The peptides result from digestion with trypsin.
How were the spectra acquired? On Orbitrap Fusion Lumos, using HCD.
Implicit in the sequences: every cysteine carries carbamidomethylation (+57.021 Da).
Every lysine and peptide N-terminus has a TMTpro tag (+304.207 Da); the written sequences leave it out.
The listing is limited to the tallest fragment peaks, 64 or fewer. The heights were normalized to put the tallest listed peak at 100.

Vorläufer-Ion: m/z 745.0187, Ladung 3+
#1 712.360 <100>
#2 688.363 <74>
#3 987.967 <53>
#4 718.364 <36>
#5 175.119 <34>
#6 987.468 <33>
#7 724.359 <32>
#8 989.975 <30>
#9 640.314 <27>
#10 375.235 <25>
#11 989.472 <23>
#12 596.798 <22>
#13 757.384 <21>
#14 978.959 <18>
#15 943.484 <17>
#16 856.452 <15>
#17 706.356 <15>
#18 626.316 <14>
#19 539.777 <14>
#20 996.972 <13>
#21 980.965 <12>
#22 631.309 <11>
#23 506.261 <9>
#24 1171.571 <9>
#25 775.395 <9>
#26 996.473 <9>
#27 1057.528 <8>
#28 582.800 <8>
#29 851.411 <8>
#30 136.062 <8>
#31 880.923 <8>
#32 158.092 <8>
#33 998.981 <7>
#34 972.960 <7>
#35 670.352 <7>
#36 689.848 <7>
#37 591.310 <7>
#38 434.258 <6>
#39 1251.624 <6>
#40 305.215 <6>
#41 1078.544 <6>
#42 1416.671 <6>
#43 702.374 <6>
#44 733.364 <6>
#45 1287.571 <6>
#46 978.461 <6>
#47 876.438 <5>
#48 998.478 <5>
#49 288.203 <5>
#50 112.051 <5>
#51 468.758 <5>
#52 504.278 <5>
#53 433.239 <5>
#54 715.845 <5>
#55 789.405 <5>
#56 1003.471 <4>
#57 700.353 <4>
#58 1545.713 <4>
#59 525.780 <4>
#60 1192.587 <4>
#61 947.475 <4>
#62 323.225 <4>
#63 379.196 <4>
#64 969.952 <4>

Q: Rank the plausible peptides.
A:
* ERESSANNSVS[+79.9663]PSESLR [0.99]

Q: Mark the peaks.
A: y1 175.119 | y2 288.203 | y3 375.235 | y4 504.278 | y5 591.310 | y6 688.363 | b1 434.258 | b7 1078.544 | b7++ 539.777 | b8 1192.587 | b8++ 596.798 | b9++ 640.314 | b10++ 689.848 | y1-NH3 158.092 | y6-H2O 670.352 | y7-H3PO4 757.384 | y7-H3PO4++ 379.196 | y8-H3PO4 856.452 | y9-H3PO4 943.484 | y10-H3PO4 1057.528 | y11-H3PO4 1171.571 | y14-H3PO4 1416.671 | y16-H3PO4++ 851.411 | b3-NH3 702.374 | b4-NH3 789.405 | b5-NH3 876.438 | b6-NH3 947.475 | b9-H2O++ 631.309 | b11-H3PO4++ 724.359 | b14-H3PO4++ 880.923 | precursor-H3PO4+++ 712.360 | whole tag 305.215